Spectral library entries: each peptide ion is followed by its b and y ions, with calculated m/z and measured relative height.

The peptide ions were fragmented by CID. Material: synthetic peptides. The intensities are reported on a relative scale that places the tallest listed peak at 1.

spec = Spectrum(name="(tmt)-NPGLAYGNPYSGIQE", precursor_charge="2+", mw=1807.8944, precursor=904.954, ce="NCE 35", m_z=np.array([1533.7899,1465.6958,1420.7058,1363.6843,1311.6216,1276.6523,1198.5375,1127.5004,1113.5890,1016.5363,964.4371,845.4719,793.3727,696.3199,682.4086,611.3714,533.2566,498.2874,446.2245,389.2031,344.2131,276.1190]), intensity=np.array([0.380,0.270,0.040,0.110,0.010,0.210,0.230,0.310,0.010,1.000,0.330,0.560,0.750,0.040,0.570,0.430,0.120,0.080,0.040,0.010,0.300,0.070]), label=["b13","y14","b12","b11","y12","b10","y11","y10","b9","b8","y9","b6","y7","y6","b5","b4","y5","b3","y4","y3","b1","y2"])

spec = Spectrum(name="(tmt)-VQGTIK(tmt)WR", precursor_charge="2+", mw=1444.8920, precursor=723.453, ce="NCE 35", m_z=np.array([1271.7876,1117.6680,1085.7083,989.6094,932.5879,831.5402,728.4504,718.4562,636.3975,615.3663,559.3376,543.3578,514.3187,495.3083,466.7976,457.2972,361.1983,329.2386]), intensity=np.array([0.325,1.000,0.175,0.600,0.125,0.150,0.050,0.100,0.350,0.250,0.175,0.325,0.075,0.050,0.025,0.325,0.075,0.575]), label=["b7","y7","b6","y6","y5","y4","b5","y3","b7^2","b4","y7^2","b6^2","b3","y6^2","y5^2","b2","y2","b1"])

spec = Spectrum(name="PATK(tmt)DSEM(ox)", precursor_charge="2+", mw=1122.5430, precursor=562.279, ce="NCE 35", m_z=np.array([1026.4974,958.5043,955.4604,854.4127,829.4617,742.4297,627.4027,513.7524,497.1548,479.7558,478.2338,427.7100,415.2345,382.1279,371.7185,314.2050,295.0958,270.1448,169.0972,166.0532]), intensity=np.array([0.040,0.430,0.310,0.130,0.240,0.670,0.300,0.210,0.150,1.000,0.220,0.030,0.110,0.190,0.350,0.130,0.060,0.050,0.050,0.130]), label=["y7","b7","y6","y5","b6","b5","b4","y7^2","y4","b7^2","y6^2","y5^2","b6^2","y3","b5^2","b4^2","y2","b3","b2","y1"])

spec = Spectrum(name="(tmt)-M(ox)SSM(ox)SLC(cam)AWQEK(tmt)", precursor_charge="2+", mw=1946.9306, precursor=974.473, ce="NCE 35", m_z=np.array([1572.6694,1571.7395,1315.5682,1250.6400,1163.6080,1129.4889,1050.5239,898.4211,890.4933,819.4562,633.3769,505.3183,377.2056,376.2757]), intensity=np.array([0.400,0.200,0.400,0.400,0.400,0.200,1.000,0.400,0.600,0.800,0.600,0.600,0.200,0.800]), label=["b11","y11","b9","y8","y7","b8","y6","b6","y5","y4","y3","y2","b1","y1"])

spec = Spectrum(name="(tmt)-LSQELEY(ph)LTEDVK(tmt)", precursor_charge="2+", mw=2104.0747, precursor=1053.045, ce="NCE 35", m_z=np.array([1762.8350,1729.8135,1675.8029,1630.7451,1547.7444,1515.7181,1418.7018,1386.6755,1305.6177,1285.6278,1176.5751,1172.5438,933.5454,929.5141,881.9211,838.4051,820.4614,800.4716,774.3758,719.4137,709.8545,687.3875,653.3125,590.3711,588.7912,558.3448,475.3441,467.2764,430.2863,376.2757,343.2543]), intensity=np.array([0.190,0.270,0.020,0.780,0.010,0.160,0.490,0.100,0.110,0.390,0.250,0.230,0.320,0.510,0.110,0.090,0.290,0.350,0.170,0.160,0.030,0.590,0.050,0.270,0.030,0.200,1.000,0.020,0.110,0.510,0.140]), label=["y12","b12","y11","b11","y10","b10","y9","b9","y8","b8","y7","b7","y6","b6","y12^2","y11^2","y5","b5","y10^2","y4","y9^2","b4","y8^2","y3","y7^2","b3","y2","y6^2","b2","y1","b1"])

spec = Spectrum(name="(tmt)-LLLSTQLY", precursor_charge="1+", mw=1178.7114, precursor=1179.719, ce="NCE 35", m_z=np.array([998.6448,885.5607,757.5021,656.4544,569.4224,456.3383,343.2543]), intensity=np.array([1.000,0.580,0.110,0.160,0.210,0.110,0.030]), label=["b7","b6","b5","b4","b3","b2","b1"])

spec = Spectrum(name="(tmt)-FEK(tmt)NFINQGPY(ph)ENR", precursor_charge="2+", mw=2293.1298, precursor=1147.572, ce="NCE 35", m_z=np.array([1917.9058,1788.8632,1536.8575,1479.8361,1431.6052,1351.7775,1317.5624,1237.7345,1170.4939,1124.6505,1060.5164,1057.4099,1003.4949,977.5820,959.4565,943.3669,938.9736,894.9352,863.5391,817.4587,815.3083,768.9324,758.2869,740.4216,716.3063,676.3923,661.2341,585.7506,506.2812,418.2045,377.2386]), intensity=np.array([0.020,0.140,0.260,0.720,0.160,0.680,0.260,1.000,0.150,0.550,0.360,0.770,0.100,0.570,0.290,0.020,0.050,0.240,0.450,0.100,1.000,0.090,0.270,0.030,0.040,0.060,0.040,0.010,0.250,0.020,0.070]), label=["y13","y12","b9","b8","y11","b7","y10","b6","y9","b5","b13^2","y8","b12^2","b4","y13^2","y7","b11^2","y12^2","b3","b10^2","y6","b9^2","y5","b8^2","y11^2","b7^2","y4","y9^2","b2","y3","b1"])

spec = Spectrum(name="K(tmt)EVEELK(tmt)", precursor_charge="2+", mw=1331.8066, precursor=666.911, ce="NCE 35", m_z=np.array([975.5560,957.5454,846.5134,844.4614,747.4450,715.4188,618.4024,586.3762,489.3598,488.2816,487.3078,479.2764,376.2757]), intensity=np.array([0.190,0.460,0.630,0.750,0.250,0.500,0.570,0.210,1.000,0.150,0.600,0.020,0.710]), label=["y6","b6","y5","b5","y4","b4","y3","b3","y2","y6^2","b2","b6^2","y1"])

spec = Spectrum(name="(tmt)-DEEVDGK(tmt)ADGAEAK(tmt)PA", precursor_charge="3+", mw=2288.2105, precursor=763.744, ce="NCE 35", m_z=np.array([1417.7211,1058.5680,1052.0623,987.5308,973.0176,908.4963,874.3992,873.4333,872.5039,843.9750,837.9148,817.3777,815.4824,794.4408,773.3935,744.4453,737.8749,736.9273,709.3642,708.4166,702.3508,651.8507,616.3322,615.4027,603.2823,544.3656,529.7876,474.2397,345.1971]), intensity=np.array([0.020,0.100,0.050,0.060,0.160,0.100,0.040,0.220,0.430,0.080,0.170,0.530,0.040,0.050,0.050,0.070,0.130,0.760,1.000,0.100,0.680,0.040,0.120,0.090,0.090,0.030,0.010,0.070,0.060]), label=["b9","y9","b14^2","y8","y15^2","y14^2","b6","b13^2","y7","y13^2","b12^2","b5","y6","y12^2","b11^2","y5","b10^2","y11^2","b9^2","y10^2","b4","b8^2","b7^2","y4","b3","y3","y9^2","b2","b1"])

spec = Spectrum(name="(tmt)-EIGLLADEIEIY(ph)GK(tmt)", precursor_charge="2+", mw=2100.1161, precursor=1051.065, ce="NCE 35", m_z=np.array([1742.9178,1725.8550,1668.8335,1629.8339,1572.8124,1459.7283,1425.8038,1346.6443,1312.7197,1275.6071,1183.6771,1160.5802,1070.5931,1031.5376,941.5505,918.4535,871.9626,826.5236,815.4205,789.4109,786.9098,755.4865,730.3678,676.3268,673.8257,642.4024,529.3184,472.2969,433.2972,376.2757,359.2128]), intensity=np.array([0.140,0.100,0.080,0.220,0.110,0.190,0.210,0.360,0.320,0.330,0.380,0.220,0.330,0.440,1.000,0.080,0.110,0.410,0.050,0.420,0.060,0.540,0.060,0.350,0.060,0.360,0.270,0.200,0.150,0.410,0.200]), label=["y13","b13","b12","y12","y11","y10","b11","y9","b10","y8","b9","y7","b8","y6","b7","y5","y13^2","b6","y12^2","y4","y11^2","b5","y10^2","y3","y9^2","b4","b3","b2","y2","y1","b1"])

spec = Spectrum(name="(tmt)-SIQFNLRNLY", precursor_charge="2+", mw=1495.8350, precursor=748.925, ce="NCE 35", m_z=np.array([1202.6843,1180.6473,1088.6414,1067.5632,939.5047,932.5403,819.4562,792.4363,705.4133,678.3933,658.3878,601.8458,565.3093,558.3448,544.8243,430.2863,396.7218,317.2022,295.1652]), intensity=np.array([0.030,0.310,0.040,0.460,0.360,0.340,0.550,0.190,0.340,0.160,1.000,0.810,0.150,0.550,0.850,0.260,0.010,0.280,0.020]), label=["b8","y9","b7","y8","y7","b6","b5","y6","b4","y5","b9^2","b8^2","y4","b3","b7^2","b2","y6^2","b1","y2"])

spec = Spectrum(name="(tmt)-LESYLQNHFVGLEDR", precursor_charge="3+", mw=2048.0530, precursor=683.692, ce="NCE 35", m_z=np.array([1214.5913,1086.5327,1077.5778,972.4897,963.5349,937.9779,880.4645,853.9103,835.4308,815.9432,789.3890,759.4011,730.8904,722.3922,688.3624,664.3413,607.8220,589.2940,559.3289,543.7700,532.2725,486.7485,472.2969,419.1885,343.2543,290.1459]), intensity=np.array([0.030,0.070,0.340,0.140,0.260,0.480,0.470,0.060,1.000,0.180,0.080,0.160,0.500,0.450,0.220,0.090,0.850,0.570,0.060,0.070,0.050,0.110,0.070,0.060,0.030,0.240]), label=["y10","y9","b7","y8","b6","b14^2","b13^2","y14^2","y7","b12^2","y13^2","b11^2","b10^2","b4","y6","y11^2","b8^2","y5","b3","y9^2","y4","y8^2","b2","y3","b1","y2"])

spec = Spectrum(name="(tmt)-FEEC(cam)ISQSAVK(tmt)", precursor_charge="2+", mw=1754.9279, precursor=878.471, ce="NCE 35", m_z=np.array([1380.6666,1379.7039,1281.5983,1250.6613,1210.5612,1123.5292,1121.6187,995.4705,961.5880,908.4385,848.5039,795.3544,761.4719,635.3238,633.4133,561.3129,546.3813,506.2812,475.3441,377.2386,376.2757]), intensity=np.array([0.286,0.078,0.039,0.091,0.052,0.610,0.117,0.117,0.143,0.234,0.857,0.299,0.169,0.597,0.520,0.026,0.312,0.520,0.312,0.714,1.000]), label=["b10","y10","b9","y9","b8","b7","y8","b6","y7","b5","y6","b4","y5","b3","y4","y8^2","y3","b2","y2","b1","y1"])